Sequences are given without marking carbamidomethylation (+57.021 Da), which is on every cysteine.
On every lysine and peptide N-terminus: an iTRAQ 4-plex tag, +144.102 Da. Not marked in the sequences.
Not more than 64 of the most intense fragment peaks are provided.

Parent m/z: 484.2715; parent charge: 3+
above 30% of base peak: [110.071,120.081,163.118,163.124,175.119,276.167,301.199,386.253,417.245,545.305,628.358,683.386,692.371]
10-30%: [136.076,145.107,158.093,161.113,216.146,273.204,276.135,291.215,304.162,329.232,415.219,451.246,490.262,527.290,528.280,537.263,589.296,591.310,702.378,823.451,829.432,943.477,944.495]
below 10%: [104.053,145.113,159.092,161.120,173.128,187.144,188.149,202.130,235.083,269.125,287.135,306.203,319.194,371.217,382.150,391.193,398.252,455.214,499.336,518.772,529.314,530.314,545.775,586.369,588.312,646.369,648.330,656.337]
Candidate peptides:
* GVPFTLTTVDTR: 99%
PTMs: only the fixed ones
Formula: C62[13C]3H107N16[15N]O20
Theoretical neutral mass: 1449.7949 Da
Precursor mass error: -1.6 ppm
Matched intensity: 30%
Bond coverage: 9 of 11
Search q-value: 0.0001
Precursor neutral mass: 1449.793 Da
Residues the ladder does not order: F4-T5, L6-T7
Peaks accounted for: imm. F at 120.08, y2 at 276.17, y1 at 175.12, b2 at 301.20, b5-H2O at 628.36, y5 at 591.31, a2 at 273.20, y1-NH3 at 158.09, y4 at 490.26, b3 at 398.25, b1 at 202.13, b5 at 646.37, y9-NH3++ at 518.77, y3 at 391.19

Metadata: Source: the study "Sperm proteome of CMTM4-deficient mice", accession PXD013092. Sample species: Mus musculus. Sample details: material: sperm; itraq mix: Cmtm4 knockout and wild type. Proteins were cut into peptides with trypsin. MS used: Q Exactive.